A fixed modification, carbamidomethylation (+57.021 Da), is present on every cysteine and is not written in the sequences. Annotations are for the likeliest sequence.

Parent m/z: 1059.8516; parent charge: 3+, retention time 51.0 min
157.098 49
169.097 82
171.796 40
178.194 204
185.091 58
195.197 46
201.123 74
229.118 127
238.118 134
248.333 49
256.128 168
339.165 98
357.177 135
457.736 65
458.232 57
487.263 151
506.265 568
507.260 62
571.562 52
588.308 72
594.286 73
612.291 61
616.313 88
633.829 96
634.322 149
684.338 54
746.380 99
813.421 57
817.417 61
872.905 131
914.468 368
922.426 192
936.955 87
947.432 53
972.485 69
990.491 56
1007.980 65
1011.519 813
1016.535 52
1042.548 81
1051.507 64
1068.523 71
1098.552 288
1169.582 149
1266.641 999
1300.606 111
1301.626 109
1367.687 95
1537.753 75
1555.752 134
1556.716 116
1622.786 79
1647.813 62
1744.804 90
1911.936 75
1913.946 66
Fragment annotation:
- 487.263: y4
- 588.308: y5
- 746.380: y7
- 817.417: y8
- 914.468: y9
- 457.736: y9^2+
- 1011.519: y10
- 506.265: y10^2+
- 1098.552: y11
- 1169.582: y12
- 1266.641: y13
- 633.829: y13^2+
- 1367.687: y14
- 684.338: y14^2+
- 1622.786: y17
- 229.118: b2
- 922.426: b9
- 1300.606: b13
- 1555.752: b16
- 1911.936: b20
- 201.123: a2
- 157.098: int. PS-28
- 169.097: int. PA
- 185.091: int. PS
- 238.118: int. PGT-18
- 256.128: int. PGT
- 339.165: int. PSPG
- 357.177: int. TPSA
Possible sequences:
1) VESGDPSLHPPPSPGTPSATPASPPASATPSQR, high
Modified residues: none; Monoisotopic mass: 3176.5374 Da; Protein match: Taperin (TPRN, Q4KMQ1); Order taken from the database: V1-E2, S3-H9, P10-S13, P14-T16, P17-A19, S27-A28, P30-R33

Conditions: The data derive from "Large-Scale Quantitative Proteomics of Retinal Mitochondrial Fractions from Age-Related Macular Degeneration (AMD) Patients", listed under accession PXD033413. In terms of species, the sample is from Homo sapiens. Conditions of this sample: material: retinal pigment epithelium, organelle-enriched fraction; clinical group: no AMD (Minnesota Grading System stage 1). The digesting enzyme was trypsin. Source instrument: Orbitrap Fusion Lumos.